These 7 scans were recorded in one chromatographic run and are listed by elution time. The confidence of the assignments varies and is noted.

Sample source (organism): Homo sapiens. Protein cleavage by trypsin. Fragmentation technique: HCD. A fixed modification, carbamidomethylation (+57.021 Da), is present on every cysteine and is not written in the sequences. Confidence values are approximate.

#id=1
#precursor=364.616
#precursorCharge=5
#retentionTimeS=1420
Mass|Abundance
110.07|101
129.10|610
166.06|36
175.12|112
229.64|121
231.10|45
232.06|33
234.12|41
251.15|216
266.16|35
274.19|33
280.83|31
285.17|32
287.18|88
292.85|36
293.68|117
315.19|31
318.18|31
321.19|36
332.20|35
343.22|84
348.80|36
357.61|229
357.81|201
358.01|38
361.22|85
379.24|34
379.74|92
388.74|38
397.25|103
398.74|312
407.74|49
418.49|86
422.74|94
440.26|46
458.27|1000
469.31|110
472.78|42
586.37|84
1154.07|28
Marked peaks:
imm H: 110.07
y1: 175.12
y4(2+): 229.64
int TE: 231.10
b2: 251.15
int HK: 266.16
y2: 274.19
y5-NH3(2+): 285.17
y5(2+): 293.68
y6(2+): 343.22
y3: 361.22
b3: 379.24
b7-H2O(2+): 379.74
b7(2+): 388.74
y7-H2O(2+): 398.74
y7(2+): 407.74
y4-H2O: 440.26
y4: 458.27
y5: 586.37
Candidates:
* LHKPKATQTEVKPSVR (0.99)

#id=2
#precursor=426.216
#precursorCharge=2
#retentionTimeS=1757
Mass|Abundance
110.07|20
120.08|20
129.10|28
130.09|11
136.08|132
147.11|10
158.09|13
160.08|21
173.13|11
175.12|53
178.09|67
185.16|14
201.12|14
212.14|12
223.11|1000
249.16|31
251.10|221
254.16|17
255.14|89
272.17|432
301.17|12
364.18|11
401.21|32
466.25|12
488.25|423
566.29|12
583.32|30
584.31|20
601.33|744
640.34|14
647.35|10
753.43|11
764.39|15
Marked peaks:
imm Y: 136.08
y1-NH3: 158.09
int LS-CO: 173.13
y1: 175.12
int LS: 201.12
a2: 223.11
b2: 251.10
y2-H2O: 254.16
y2-NH3: 255.14
y2: 272.17
y5(2+): 301.17
b3: 364.18
y3: 401.21
y4: 488.25
y5-H2O: 583.32
y5: 601.33
y6: 764.39
Candidates:
* SYLSQ[+0.9840]PR (0.99)

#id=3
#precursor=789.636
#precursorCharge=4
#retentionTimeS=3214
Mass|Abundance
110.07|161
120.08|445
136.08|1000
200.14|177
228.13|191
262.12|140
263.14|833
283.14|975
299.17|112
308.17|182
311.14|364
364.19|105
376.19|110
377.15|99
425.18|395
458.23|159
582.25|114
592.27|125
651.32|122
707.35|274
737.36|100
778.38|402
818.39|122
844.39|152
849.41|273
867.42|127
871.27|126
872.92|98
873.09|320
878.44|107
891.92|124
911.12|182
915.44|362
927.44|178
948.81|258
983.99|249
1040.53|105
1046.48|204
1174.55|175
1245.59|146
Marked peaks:
imm H: 110.07
imm F: 120.08
imm Y: 136.08
int NL-CO: 200.14
int NL: 228.13
int FN: 262.12
a2: 283.14
int NLA: 299.17
int GHI: 308.17
b2: 311.14
b3: 425.18
y9(2+): 458.23
b5-NH3: 592.27
b12(2+): 651.32
y7: 707.35
y8: 778.38
y15(2+): 818.39
y24(3+): 849.41
y25(3+): 873.09
y16(2+): 891.92
y9: 915.44
y17(2+): 927.44
y27(3+): 948.81
y18(2+): 983.99
y19(2+): 1040.53
y10: 1046.48
y11: 1174.55
y12: 1245.59
Candidates:
* YFNLASQGGHILAFYNLAQMHASGTGVMR with an M+1 precursor (0.55)
* YFNLASQ[+0.9840]GGHILAFYNLAQMHASGTGVMR (0.30)

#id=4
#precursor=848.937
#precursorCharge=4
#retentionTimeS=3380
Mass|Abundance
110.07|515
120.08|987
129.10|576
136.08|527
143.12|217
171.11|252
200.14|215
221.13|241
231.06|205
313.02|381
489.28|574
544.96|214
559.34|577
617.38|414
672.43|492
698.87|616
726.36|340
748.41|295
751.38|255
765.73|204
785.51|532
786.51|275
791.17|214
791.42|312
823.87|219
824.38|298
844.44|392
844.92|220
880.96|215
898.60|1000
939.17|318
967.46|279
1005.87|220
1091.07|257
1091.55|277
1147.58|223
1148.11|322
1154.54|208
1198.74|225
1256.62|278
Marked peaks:
imm H: 110.07
imm F: 120.08
imm Y: 136.08
b2: 231.06
y5: 489.28
y16(3+): 544.96
y6: 617.38
y14(2+): 698.87
y15(2+): 748.41
y31(4+): 791.17
y31(4+) isotope: 791.42
parent-NH3(4+): 844.44
b16(2+): 844.92
y18(2+): 880.96
y22(2+): 1091.07
b25-NH3(2+): 1256.62
Candidates:
* DDFSLGNVHLIGYSLGAHVAGYAGNFVKGTVGR with an M+1 precursor (0.90)

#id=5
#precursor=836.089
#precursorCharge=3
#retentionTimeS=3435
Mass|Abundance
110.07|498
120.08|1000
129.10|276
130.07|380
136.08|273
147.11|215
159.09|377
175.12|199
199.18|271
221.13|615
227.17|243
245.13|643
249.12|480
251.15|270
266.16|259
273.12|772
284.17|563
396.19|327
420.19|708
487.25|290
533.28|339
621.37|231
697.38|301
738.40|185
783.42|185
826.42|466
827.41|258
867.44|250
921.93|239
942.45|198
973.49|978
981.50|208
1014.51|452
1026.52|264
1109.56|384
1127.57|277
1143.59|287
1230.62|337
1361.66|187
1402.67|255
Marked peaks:
imm H: 110.07
imm F: 120.08
y1-H2O: 129.10
y1: 147.11
imm W: 159.09
int II-CO: 199.18
int II: 227.17
int IH: 251.15
y2-H2O: 266.16
b2-H2O: 273.12
y2: 284.17
b3-H2O: 420.19
y7(2+): 487.25
b4-H2O: 533.28
y5: 697.38
b6-H2O: 783.42
y6: 826.42
y15(2+): 921.93
y7: 973.49
b8-H2O: 1026.52
b9-H2O: 1127.57
y9: 1143.59
y10: 1230.62
y11: 1361.66
b12-H2O: 1402.67
Candidates:
* [+42.0106]-TFFIIHGWTMSGIFENWLHK (0.90)

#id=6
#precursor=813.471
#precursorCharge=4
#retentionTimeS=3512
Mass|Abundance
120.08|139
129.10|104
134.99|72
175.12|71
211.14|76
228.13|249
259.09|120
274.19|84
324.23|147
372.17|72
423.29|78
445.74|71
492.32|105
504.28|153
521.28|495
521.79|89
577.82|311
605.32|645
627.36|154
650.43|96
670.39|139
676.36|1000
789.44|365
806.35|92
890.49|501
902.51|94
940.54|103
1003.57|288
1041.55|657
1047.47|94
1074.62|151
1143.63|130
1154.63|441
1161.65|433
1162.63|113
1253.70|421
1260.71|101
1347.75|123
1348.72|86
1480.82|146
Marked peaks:
y1: 175.12
int PL: 211.14
int NI: 228.13
int EE: 259.09
y2: 274.19
int PLL: 324.23
int LEE: 372.17
int PLLV: 423.29
y4: 504.28
b10(2+): 521.28
b11(2+): 577.82
y5: 605.32
b12(2+): 627.36
b7: 670.39
y6: 676.36
y7: 789.44
y8: 890.49
y18-H2O(2+): 940.54
y9: 1003.57
b10: 1041.55
y10: 1074.62
y11-H2O: 1143.63
b11: 1154.63
y11: 1161.65
b12: 1253.70
y12: 1260.71
y13: 1347.75
b14: 1480.82
Candidates:
* KGGISNILEELVVQPLLVSVSALTLATETVR with an M+1 precursor (0.90)

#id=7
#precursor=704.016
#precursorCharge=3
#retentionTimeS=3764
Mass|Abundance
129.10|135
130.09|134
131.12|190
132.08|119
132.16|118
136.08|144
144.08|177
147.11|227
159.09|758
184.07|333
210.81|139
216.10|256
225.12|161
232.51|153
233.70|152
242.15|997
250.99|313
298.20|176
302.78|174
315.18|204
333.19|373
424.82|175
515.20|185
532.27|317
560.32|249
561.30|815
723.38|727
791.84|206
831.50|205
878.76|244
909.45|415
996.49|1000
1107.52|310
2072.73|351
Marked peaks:
y1-H2O: 129.10
y1-NH3: 130.09
imm Y: 136.08
y1: 147.11
imm W: 159.09
int SQ: 216.10
b2-NH3: 225.12
b2: 242.15
y2-H2O: 315.18
y2: 333.19
y4: 560.32
y5: 723.38
y6: 909.45
y7: 996.49
y8-NH3: 1107.52
Candidates:
* IQLTWEGASQSWYNLWK (0.90)